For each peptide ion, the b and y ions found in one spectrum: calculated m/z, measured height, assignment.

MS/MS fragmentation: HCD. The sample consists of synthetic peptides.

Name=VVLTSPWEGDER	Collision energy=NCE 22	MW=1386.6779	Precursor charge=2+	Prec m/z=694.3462
mass | INTENSITY | annotation
:--- | :--- | :---
175.1190 | 15 | y1
199.1441 | 536 | b2
304.1616 | 88 | y2
312.2282 | 265 | b3
413.2758 | 196 | b4
444.6960 | 107 | y7(2+)
476.2100 | 63 | y4
488.2120 | 119 | y8(2+)
500.3079 | 133 | b5
538.7358 | 37 | y9(2+)
595.2778 | 575 | y10(2+)
605.2526 | 32 | y5
644.8120 | 63 | y11(2+)
791.3318 | 37 | y6
888.3846 | 1000 | y7
912.4825 | 17 | b8
975.4166 | 526 | y8
1076.4644 | 596 | y9
1084.5310 | 22 | b10
1189.5483 | 481 | y10
$$$$

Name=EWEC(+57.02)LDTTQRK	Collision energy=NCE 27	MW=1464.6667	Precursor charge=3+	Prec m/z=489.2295
mass | INTENSITY | annotation
:--- | :--- | :---
147.1128 | 31 | y1
216.1399 | 10 | y3(2+)
303.2139 | 11 | y2
316.1292 | 19 | b2
317.1876 | 108 | y5(2+)
374.7010 | 188 | y6(2+)
431.2431 | 309 | y7(2+)
511.2584 | 856 | y8(2+)
532.3202 | 67 | y4
575.7797 | 1000 | y9(2+)
633.3679 | 121 | y5
668.8193 | 54 | y10(2+)
748.3948 | 171 | y6
861.4789 | 68 | y7
$$$$

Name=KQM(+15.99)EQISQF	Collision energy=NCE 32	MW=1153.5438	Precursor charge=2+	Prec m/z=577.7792
mass | INTENSITY | annotation
:--- | :--- | :---
166.0863 | 625 | y1
257.1608 | 43 | b2
267.1230 | 28 | b4(2+)
294.1448 | 251 | y2
331.1523 | 333 | b5(2+)
381.1768 | 150 | y3
387.6944 | 77 | b6(2+)
404.1962 | 101 | b3
431.2104 | 209 | b7(2+)
494.2609 | 19 | y4
495.2397 | 35 | b8(2+)
533.2388 | 231 | b4
622.3195 | 8 | y5
661.2974 | 1000 | b5
774.3815 | 826 | b6
861.4135 | 330 | b7
989.4720 | 190 | b8
$$$$

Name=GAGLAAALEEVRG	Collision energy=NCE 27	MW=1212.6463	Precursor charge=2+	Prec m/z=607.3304
mass | INTENSITY | annotation
:--- | :--- | :---
129.0659 | 40 | b2
186.0873 | 200 | b3
232.1404 | 76 | y2
299.1714 | 259 | b4
331.2088 | 98 | y3
351.6927 | 6 | y6(2+)
370.2085 | 281 | b5
387.2112 | 10 | y7(2+)
422.7298 | 11 | y8(2+)
441.2456 | 194 | b6
458.2484 | 20 | y9(2+)
460.2514 | 130 | y4
512.2827 | 128 | b7
514.7904 | 20 | y10(2+)
543.3011 | 16 | y11(2+)
569.8144 | 19 | b12(2+)
589.2940 | 347 | y5
625.3668 | 55 | b8
702.3781 | 478 | y6
754.4094 | 19 | b9
773.4152 | 679 | y7
844.4523 | 904 | y8
883.4520 | 12 | b10
915.4894 | 1000 | y9
982.5204 | 10 | b11
1028.5735 | 16 | y10
1085.5950 | 42 | y11
$$$$

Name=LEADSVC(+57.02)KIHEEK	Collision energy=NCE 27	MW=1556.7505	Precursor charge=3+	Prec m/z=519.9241
mass | INTENSITY | annotation
:--- | :--- | :---
147.1128 | 35 | y1
203.1026 | 59 | y3(2+)
243.1339 | 285 | b2
276.1554 | 45 | y2
314.1711 | 13 | b3
405.1980 | 18 | y3
429.1980 | 10 | b4
472.2369 | 23 | y7(2+)
521.7711 | 19 | y8(2+)
542.2569 | 37 | y4
565.2872 | 113 | y9(2+)
577.2872 | 14 | b10(2+)
622.8006 | 109 | y10(2+)
641.8085 | 22 | b11(2+)
655.3409 | 24 | y5
658.3192 | 1000 | y11(2+)
706.3297 | 20 | b12(2+)
722.8405 | 417 | y12(2+)
783.4359 | 9 | y6
903.4241 | 11 | b8
943.4666 | 28 | y7
$$$$

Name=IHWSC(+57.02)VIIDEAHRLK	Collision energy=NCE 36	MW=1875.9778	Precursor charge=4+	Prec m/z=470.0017
mass | INTENSITY | annotation
:--- | :--- | :---
147.1128 | 141 | y1
251.1503 | 720 | b2
260.1969 | 68 | y2
277.1821 | 48 | y4(2+)
312.7007 | 113 | y5(2+)
342.6497 | 17 | b5(2+)
377.2219 | 159 | y6(2+)
416.2980 | 202 | y3
434.7354 | 571 | y7(2+)
437.2296 | 475 | b3
491.2774 | 747 | y8(2+)
524.2616 | 212 | b4
547.8195 | 343 | y9(2+)
553.3569 | 376 | y4
597.3537 | 17 | y10(2+)
624.3940 | 470 | y5
684.2922 | 339 | b5
753.4366 | 398 | y6
783.3607 | 196 | b6
868.4636 | 1000 | y7
981.5476 | 200 | y8
1094.6317 | 13 | y9
$$$$